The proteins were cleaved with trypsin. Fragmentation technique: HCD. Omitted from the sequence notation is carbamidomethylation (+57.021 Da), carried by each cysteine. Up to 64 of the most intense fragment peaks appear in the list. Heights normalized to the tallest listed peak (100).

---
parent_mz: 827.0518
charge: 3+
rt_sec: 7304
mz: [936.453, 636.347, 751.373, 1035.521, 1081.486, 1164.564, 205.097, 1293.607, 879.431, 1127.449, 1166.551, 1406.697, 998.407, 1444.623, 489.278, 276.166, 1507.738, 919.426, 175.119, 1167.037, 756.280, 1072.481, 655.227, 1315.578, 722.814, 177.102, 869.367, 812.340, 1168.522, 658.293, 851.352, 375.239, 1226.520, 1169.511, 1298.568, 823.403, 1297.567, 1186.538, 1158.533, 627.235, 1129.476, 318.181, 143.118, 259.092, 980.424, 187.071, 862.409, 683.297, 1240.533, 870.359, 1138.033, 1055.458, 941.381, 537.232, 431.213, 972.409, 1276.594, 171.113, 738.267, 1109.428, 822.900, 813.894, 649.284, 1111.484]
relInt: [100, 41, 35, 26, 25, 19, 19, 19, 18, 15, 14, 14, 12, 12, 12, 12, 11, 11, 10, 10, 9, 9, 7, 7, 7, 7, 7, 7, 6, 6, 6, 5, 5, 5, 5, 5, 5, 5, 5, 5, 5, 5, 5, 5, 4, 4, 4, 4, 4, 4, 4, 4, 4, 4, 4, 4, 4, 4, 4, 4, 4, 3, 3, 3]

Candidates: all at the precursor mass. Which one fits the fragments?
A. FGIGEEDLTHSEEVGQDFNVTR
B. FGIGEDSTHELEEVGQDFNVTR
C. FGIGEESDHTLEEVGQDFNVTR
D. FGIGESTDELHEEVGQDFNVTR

C, i.e. FGIGEESDHTLEEVGQDFNVTR. Count the b and y ions that match: 21 for A, 23 for B, 25 for C and 21 for D.

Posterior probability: 99%
Explained peaks: 143.118 [int(GI-CO)]; 171.113 [int(GI)]; 175.119 [y1]; 177.102 [a2]; 187.071 [int(GE)]; 205.097 [b2]; 259.092 [int(EE)]; 276.166 [y2]; 318.181 [b3]; 375.239 [y3]; 431.213 [y7-H2O++]; 489.278 [y4]; 537.232 [b10++]; 636.347 [y5]; 649.284 [b12-H2O++]; 658.293 [b12++]; 722.814 [b13++]; 751.373 [y6]; 813.894 [y14-H2O++]; 822.900 [y14++]; 823.403 [y14++ 13C]; 862.409 [y7-NH3]; 879.431 [y7]; 919.426 [y8-NH3]; 936.453 [y8]; 972.409 [b9]; 1035.521 [y9]; 1072.481 [y19-H2O++]; 1081.486 [y19++]; 1138.033 [y20++]; 1164.564 [y10]; 1168.522 [b11-H2O]; 1186.538 [b11]; 1293.607 [y11]; 1297.567 [b12-H2O]; 1298.568 [b12-H2O 13C]; 1315.578 [b12]; 1406.697 [y12]; 1444.623 [b13]; 1507.738 [y13]